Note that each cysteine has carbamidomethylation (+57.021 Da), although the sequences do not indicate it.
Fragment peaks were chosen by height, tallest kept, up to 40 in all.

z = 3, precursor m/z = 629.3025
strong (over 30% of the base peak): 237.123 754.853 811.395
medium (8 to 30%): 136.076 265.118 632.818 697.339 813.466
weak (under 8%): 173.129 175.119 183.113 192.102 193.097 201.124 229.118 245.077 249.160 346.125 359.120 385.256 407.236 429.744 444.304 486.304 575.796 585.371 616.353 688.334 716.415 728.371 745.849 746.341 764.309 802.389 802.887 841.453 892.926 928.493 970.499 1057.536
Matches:
#1 TYIDENYEIEGDLRR (confidence 0.99)
Monoisotopic mass: 1884.8854 Da | Share of listed intensity explained: 86% | Bonds covered: 10 of 14 | Observed mass: 1884.886 Da
Matched peaks:
ion	m/z
y1	175.119
y3	444.304
y5	616.353
y7 2+	429.744
y9 2+	575.796
y10 2+	632.818
y11 2+	697.339
y12 2+	754.853
y13 2+	811.395
y14 2+	892.926
b2	265.118
y6-NH3	728.371
y7-NH3	841.453
y8-NH3	970.499
y11-H2O 2+	688.334
y12-H2O 2+	745.849
y12-NH3 2+	746.341
y13-H2O 2+	802.389
y13-NH3 2+	802.887
a2	237.123
ID internal	229.118
DE internal	245.077
DEN internal	359.120
imm. Y	136.076
Probably co-isolated: VTEDPMVTPLR, charge 2, m/z 629.33; its peaks: b2 201.124, y3 385.256, y4 486.304, y5 585.371, y6 716.415, y7 813.466, y8 928.493, y9 1057.536

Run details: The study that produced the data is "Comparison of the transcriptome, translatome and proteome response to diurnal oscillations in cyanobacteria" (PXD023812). Sample from Synechocystis sp. PCC 6803 substr. GT-I. Conditions of this sample: strain: PCC 6803 substrain GT-I; material: cells; medium: BG-11; setting: turbidostat photobioreactor, artificial day-night light regime, 7% CO2. The protease here was trypsin. Precursors were fragmented using HCD; instrument: Q Exactive HF.